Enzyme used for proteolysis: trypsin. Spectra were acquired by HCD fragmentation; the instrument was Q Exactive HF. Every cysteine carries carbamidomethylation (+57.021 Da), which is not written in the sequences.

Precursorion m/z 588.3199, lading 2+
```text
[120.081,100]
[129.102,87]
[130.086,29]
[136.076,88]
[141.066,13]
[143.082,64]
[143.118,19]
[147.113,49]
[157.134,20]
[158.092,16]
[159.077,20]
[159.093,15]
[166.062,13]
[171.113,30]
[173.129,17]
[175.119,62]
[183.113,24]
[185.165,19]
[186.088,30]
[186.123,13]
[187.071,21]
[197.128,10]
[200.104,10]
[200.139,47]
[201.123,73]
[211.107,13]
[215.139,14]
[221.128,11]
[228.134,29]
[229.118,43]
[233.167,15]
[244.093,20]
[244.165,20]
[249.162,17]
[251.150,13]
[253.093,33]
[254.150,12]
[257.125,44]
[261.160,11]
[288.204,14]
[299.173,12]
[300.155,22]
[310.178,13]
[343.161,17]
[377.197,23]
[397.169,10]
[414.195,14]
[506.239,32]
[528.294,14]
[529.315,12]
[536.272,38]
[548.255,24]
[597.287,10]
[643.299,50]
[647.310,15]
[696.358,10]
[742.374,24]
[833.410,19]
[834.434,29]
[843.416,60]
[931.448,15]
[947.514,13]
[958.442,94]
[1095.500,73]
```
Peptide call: EVIGIQPEYK, very high, 99%
Modifications: none; Elemental formula: C54H86N12O17; Calculated mass: 1174.6234 Da; Precursor mass error: +1.6 ppm; Cleavages seen: 5 of 9
What each peak is: 129.102 is y1-H2O, 130.086 is y1-NH3, 136.076 is immonium Y, 147.113 is y1, 201.123 is a2, 211.107 is b2-H2O, 229.118 is b2, 299.173 is int. GIQ, 310.178 is y2, 536.272 is y4, 647.310 is y5-NH3, 834.434 is y7, 947.514 is y8